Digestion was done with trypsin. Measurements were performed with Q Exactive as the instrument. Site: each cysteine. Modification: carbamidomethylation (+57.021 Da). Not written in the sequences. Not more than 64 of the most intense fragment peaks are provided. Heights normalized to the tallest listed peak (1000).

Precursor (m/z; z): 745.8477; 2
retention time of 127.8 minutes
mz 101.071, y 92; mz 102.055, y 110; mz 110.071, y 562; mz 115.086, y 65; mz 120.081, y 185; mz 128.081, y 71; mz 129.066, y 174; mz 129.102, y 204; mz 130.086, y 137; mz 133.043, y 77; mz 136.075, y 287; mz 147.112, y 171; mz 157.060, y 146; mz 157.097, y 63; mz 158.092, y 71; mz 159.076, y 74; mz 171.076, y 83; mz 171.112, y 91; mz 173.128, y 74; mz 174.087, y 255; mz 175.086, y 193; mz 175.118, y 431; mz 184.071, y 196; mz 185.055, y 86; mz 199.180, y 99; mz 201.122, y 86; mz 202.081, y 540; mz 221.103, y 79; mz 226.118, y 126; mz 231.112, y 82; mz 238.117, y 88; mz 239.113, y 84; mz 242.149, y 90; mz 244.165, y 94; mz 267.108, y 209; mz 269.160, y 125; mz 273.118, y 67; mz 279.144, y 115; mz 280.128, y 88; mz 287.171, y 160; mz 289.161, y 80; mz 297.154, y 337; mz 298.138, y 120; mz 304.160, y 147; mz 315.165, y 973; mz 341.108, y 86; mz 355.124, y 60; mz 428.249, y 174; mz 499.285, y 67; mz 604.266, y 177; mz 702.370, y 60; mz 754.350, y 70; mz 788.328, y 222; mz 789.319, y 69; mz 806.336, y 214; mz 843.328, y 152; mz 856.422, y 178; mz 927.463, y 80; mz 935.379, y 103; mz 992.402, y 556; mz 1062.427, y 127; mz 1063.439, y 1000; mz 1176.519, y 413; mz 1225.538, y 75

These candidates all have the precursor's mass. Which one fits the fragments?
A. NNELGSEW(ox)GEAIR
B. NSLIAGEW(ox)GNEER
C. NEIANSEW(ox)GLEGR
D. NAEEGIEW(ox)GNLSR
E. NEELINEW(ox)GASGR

Choice B, NSLIAGEW(ox)GNEER.

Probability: 90%
Peak assignments: {"101.07": "internal-AG-CO", "102.06": "imm. E", "129.07": "internal-AG", "158.09": "y1-NH3", "173.13": "internal-SL-CO", "174.09": "a2", "175.12": "y1", "184.07": "b2-H2O", "185.06": "b2-NH3", "201.12": "internal-SL", "202.08": "b2", "242.15": "internal-IAG", "287.17": "a3", "297.15": "b3-H2O", "298.14": "b3-NH3", "304.16": "y2", "315.17": "b3", "428.25": "b4", "499.29": "b5", "604.27": "y5", "788.33": "y6-H2O", "789.32": "y6-NH3", "806.34": "y6", "935.38": "y7", "992.40": "y8", "1063.44": "y9", "1176.52": "y10"}